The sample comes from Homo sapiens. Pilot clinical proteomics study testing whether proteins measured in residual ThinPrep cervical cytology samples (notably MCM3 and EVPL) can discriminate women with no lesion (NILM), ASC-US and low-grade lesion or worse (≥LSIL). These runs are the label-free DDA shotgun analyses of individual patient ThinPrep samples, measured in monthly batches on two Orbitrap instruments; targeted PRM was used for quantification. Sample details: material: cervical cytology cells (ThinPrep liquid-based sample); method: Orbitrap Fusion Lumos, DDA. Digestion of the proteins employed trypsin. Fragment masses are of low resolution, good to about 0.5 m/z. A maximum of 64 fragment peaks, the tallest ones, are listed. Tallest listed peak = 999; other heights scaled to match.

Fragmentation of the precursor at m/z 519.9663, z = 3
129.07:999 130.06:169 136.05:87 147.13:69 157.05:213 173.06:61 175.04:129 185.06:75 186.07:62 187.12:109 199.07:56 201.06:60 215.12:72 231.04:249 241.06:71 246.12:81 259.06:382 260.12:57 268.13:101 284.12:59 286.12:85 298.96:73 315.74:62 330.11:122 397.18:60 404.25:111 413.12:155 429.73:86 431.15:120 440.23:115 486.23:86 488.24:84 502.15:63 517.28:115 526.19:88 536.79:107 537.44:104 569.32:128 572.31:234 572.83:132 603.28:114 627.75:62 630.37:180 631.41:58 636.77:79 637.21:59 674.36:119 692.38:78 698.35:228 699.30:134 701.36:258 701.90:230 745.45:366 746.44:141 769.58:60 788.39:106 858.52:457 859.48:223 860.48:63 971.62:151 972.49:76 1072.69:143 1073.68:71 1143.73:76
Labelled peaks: nothing assigned
Rank 1: none found
Observed mass: 1556.877 Da